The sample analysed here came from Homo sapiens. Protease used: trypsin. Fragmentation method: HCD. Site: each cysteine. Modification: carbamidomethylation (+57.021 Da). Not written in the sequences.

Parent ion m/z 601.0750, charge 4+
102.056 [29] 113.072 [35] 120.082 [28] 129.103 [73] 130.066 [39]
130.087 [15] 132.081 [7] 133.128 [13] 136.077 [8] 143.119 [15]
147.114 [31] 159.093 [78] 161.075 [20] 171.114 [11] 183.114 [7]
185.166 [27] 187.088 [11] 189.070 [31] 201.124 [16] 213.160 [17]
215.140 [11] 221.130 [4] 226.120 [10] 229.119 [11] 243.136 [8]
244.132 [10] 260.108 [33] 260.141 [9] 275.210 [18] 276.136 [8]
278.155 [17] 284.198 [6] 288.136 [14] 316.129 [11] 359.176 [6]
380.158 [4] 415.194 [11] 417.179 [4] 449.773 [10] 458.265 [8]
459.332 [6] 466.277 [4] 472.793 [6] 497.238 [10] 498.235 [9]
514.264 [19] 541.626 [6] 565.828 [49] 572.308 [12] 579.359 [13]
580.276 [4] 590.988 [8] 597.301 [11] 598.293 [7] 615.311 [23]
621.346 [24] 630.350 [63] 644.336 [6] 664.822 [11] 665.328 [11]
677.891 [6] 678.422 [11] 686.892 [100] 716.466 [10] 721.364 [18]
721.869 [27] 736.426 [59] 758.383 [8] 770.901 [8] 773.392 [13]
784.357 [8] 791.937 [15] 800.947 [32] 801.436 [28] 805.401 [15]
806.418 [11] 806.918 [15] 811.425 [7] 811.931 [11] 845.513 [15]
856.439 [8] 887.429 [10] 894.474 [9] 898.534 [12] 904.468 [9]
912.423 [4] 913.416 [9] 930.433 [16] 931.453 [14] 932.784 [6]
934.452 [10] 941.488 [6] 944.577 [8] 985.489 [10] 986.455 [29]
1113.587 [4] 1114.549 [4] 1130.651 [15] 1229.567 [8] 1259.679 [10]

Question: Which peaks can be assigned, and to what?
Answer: [(147.114, "y1 +K"), (275.210, "y2 +K"), (459.332, "y4 +AL"), (716.466, "y6 +KE"), (845.513, "y7 +E"), (944.577, "y8 +V"), (472.793, "y8 2+"), (1130.651, "y10 +GE"), (565.828, "y10 2+"), (1259.679, "y11 +E"), (630.350, "y11 2+"), (686.892, "y12 2+ +L"), (458.265, "y12 3+"), (736.426, "y13 2+ +V"), (800.947, "y14 2+ +E"), (415.194, "b3 +(carb)-NKE"), (514.264, "b4 +V"), (615.311, "b5 +T"), (930.433, "b7 +WE"), (664.822, "b11 2+"), (129.103, "y1-H2O"), (130.087, "y1-NH3"), (621.346, "y11-H2O 2+"), (677.891, "y12-H2O 2+"), (791.937, "y14-H2O 2+"), (497.238, "b4-NH3"), (597.301, "b5-H2O"), (598.293, "b5-NH3"), (784.357, "b6-NH3"), (912.423, "b7-H2O"), (913.416, "b7-NH3"), (183.114, "internal VT-H2O"), (185.166, "internal VL-CO"), (201.124, "internal VT"), (213.160, "internal VL"), (215.140, "internal LE-CO"), (229.119, "internal EV"), (243.136, "internal LE"), (260.141, "internal TW-CO"), (288.136, "internal TW"), (316.129, "internal WE"), (417.179, "internal TWE"), (102.056, "Imm-E"), (159.093, "Imm-W"), (665.328, "b11 2+ isotope")]

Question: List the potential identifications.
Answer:
1. (carb)-NKEVTWEVLEGEVEKEALKK 0.99

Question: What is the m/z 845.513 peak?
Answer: The annotation at m/z 845.513 is y7, which stands for the last 7 residues (EKEALKK), charge 1+.

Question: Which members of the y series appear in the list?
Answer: y1, y2, y4, y6, y7, y8, y10, y11, y12, y13 and y14.

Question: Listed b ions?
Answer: b3, b4, b5, b7 and b11.